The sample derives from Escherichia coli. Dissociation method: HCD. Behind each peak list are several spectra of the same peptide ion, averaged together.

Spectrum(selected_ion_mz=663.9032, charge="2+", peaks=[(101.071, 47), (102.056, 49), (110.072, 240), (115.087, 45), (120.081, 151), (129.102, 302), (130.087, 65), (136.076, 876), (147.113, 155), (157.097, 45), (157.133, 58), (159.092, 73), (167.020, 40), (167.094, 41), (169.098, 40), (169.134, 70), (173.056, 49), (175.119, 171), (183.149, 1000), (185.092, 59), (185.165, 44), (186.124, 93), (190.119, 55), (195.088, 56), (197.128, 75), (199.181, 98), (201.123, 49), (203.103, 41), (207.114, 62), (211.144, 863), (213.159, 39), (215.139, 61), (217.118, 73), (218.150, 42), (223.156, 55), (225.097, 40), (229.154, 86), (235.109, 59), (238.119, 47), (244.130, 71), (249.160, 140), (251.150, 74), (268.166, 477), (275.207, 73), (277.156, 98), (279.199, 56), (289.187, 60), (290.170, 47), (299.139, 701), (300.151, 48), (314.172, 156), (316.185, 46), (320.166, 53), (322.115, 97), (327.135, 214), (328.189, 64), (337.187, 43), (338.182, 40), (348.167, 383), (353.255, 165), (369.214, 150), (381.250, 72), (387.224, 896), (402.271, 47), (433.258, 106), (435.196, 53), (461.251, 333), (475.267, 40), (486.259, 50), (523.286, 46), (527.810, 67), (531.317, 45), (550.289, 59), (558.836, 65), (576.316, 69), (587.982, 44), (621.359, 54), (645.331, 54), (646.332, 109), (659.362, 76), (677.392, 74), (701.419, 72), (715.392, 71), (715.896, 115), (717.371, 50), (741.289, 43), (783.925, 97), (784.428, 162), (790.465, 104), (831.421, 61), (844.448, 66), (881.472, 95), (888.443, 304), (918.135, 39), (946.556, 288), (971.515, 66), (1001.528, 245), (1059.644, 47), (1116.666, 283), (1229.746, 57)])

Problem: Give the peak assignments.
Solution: 147.11 [y_1 +K]; 275.21 [y_2 +K]; 790.47 [y_7]; 946.56 [y_9 +GV]; 1059.64 [y_10 +I]; 1116.67 [y_11 +G]; 558.84 [y_11++]; 1229.75 [y_12 +L]; 211.14 [b_2 +PL]; 268.17 [b_3 +G]; 381.25 [b_4 +I]; 129.10 [y_1-H2O]; 130.09 [y_1-NH3]; 387.22 [y_3-NH3]; 183.15 [a_2]; 353.26 [a_4]; 316.19 [LTT internal]; 102.06 [imm(E)]

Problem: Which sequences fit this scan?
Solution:
  PLGIGVLTTAEKK 99%

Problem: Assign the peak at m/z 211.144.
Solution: Ion b_2 is the peak at m/z 211.144: the first 2 residues (PL), charge 1+.

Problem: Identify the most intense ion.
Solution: The ion observed at m/z 183.149 is a_2. It represents the first 2 residues (PL), charge 1+, minus CO.